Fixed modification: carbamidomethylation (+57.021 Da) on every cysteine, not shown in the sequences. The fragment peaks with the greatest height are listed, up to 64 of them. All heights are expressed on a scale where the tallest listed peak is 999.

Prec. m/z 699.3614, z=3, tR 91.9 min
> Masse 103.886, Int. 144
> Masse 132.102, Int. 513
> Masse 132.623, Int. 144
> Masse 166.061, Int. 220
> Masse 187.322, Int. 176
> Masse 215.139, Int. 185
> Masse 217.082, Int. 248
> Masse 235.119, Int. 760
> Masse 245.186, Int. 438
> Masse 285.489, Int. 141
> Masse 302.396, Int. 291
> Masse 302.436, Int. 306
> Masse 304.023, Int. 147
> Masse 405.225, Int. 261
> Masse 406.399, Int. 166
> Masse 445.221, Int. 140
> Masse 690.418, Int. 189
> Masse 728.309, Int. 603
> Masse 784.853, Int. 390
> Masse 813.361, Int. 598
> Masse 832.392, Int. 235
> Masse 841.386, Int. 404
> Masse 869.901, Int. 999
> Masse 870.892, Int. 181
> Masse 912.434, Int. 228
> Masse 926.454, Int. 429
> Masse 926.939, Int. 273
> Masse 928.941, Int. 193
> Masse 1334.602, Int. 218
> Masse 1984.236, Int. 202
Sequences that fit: {"AVPHPDSQPDTIDHDLLLL": 0.90}
Formula: C93H146N24O31
Precursor mass error: +1.8 ppm
Bond coverage: 6 of 18
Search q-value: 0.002
Taxon: Homo sapiens
Observed mass: 2095.062 Da
Residues whose order the peaks leave open: A1-H4, P5-Q8, P9-D15
Annotated peaks:
132.102,y1
245.186,y2
405.225,b4
813.361,b15 2+
832.392,b8
869.901,b16 2+
926.454,b17 2+

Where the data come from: In terms of species, the sample is from Homo sapiens. Recorded for this sample: material: synovial fluid; clinical group: knee osteoarthritis. Protease: trypsin. Which instrument and fragmentation? Q Exactive HF-X and HCD.